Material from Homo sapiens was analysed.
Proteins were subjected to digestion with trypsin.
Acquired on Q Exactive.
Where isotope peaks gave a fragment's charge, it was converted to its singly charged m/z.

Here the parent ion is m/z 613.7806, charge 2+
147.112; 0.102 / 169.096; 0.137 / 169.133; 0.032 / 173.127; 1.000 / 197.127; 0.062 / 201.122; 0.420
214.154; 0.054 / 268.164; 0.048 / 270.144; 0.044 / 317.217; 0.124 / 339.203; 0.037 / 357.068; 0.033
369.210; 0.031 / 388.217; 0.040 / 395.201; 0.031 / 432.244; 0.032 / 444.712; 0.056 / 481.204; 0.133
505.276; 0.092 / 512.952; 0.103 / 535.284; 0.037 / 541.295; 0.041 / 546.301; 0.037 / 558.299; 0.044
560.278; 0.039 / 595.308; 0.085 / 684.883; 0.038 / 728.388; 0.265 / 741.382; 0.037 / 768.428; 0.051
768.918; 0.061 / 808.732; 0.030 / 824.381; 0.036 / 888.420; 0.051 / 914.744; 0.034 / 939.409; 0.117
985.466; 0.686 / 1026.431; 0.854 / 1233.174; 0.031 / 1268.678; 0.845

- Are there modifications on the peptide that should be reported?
  Negative.

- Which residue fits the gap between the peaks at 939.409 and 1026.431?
  Gap: 87.022 | Match: serine (S) | Residue mass: 87.032

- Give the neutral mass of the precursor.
  A neutral mass of 1225.547 Da follows from (m/z − 1.00728) × 2.

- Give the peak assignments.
  147.112 is y1+, 317.217 is y3+, 432.244 is y4+, 595.308 is y5+, 824.381 is y7+, 939.409 is y8+, 1026.431 is y9+, 201.122 is b2+, 270.144 is b3-H2O+, 173.127 is a2+

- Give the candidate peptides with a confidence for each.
  SLSDNDYDGIK
Chance of being right: 99%

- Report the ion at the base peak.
  You are looking at a2+ at m/z 173.127, which corresponds to the first 2 residues (SL), charge 1+, minus CO.

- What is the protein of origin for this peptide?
  BRCA2 and CDKN1A-interacting protein (BCCIP, Q9P287), residues 65 to 75.